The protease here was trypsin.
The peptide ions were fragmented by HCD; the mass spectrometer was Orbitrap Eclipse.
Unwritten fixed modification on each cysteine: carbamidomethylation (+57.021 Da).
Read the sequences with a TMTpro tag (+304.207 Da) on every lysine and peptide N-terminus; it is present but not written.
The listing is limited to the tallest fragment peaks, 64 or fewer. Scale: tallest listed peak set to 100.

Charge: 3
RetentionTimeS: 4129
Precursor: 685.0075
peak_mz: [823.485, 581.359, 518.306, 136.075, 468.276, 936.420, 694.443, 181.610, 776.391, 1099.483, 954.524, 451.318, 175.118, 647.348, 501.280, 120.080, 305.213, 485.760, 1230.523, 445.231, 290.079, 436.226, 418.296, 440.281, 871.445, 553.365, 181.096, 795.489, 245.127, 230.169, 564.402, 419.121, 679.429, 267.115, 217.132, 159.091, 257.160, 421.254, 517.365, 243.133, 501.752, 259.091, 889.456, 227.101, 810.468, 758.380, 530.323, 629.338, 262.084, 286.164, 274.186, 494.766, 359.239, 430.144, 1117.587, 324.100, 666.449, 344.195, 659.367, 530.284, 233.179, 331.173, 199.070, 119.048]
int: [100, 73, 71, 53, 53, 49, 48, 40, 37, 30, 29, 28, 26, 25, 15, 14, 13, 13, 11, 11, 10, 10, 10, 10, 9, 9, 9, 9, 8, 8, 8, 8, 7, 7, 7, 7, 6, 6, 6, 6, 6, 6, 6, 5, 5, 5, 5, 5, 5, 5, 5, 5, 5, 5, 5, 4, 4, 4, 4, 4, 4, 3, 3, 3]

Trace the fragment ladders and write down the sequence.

With a charge of 3+, the precursor at m/z 685.0075 amounts to 2052.001 Da as a neutral molecule.

The y ladder begins at 19.018 (water plus a proton) and is read from the C-terminus:
y1 175.118: +156.100 = R
y2 274.186: +99.068 = V
y3 421.254: +147.068 = F
y4 518.306: +97.052 = P
y5 647.348: +129.042 = E
y6 776.391: +129.043 = E
y7 936.420: +160.029 = C(+57.02)
y8 1099.483: +163.063 = Y
y9 1230.523: +131.040 = M
Spacing between the final y ion and MH+: 822.48 = an open gap

From the N-terminus, the b series, with one proton (1.007) as its origin:
b1 468.276: +467.269 = Y with the terminal +304.21
b2 581.359: +113.083 = L/I
b3 694.443: +113.084 = L/I
b4 823.485: +129.042 = E
b5 954.524: +131.039 = M
b6 1117.587: +163.063 = Y

This spectrum was matched to YILEMYCEEPFVR, which has a computed mass of 2052.002 Da. The steps do not tell L from I, so the letters chosen there are not shown by the ladders.

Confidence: confident, 99%
Fragment ions: 175.118 (y1) | 274.186 (y2) | 421.254 (y3) | 518.306 (y4) | 647.348 (y5) | 776.391 (y6) | 936.420 (y7) | 1099.483 (y8) | 1230.523 (y9) | 468.276 (b1) | 581.359 (b2) | 694.443 (b3) | 823.485 (b4) | 954.524 (b5) | 1117.587 (b6) | 257.160 (y2-NH3) | 501.280 (y4-NH3) | 629.338 (y5-H2O) | 758.380 (y6-H2O) | 440.281 (a1) | 553.365 (a2) | 666.449 (a3) | 795.489 (a4) | 217.132 (int PF-CO) | 227.101 (int EP) | 243.133 (int LE) | 245.127 (int PF) | 259.091 (int EE) | 262.084 (int CE-CO) | 290.079 (int CE) | 324.100 (int YC) | 344.195 (int PFV) | 419.121 (int CEE) | 120.080 (imm(F)) | 136.075 (imm(Y)) | 305.213 (cleaved tag)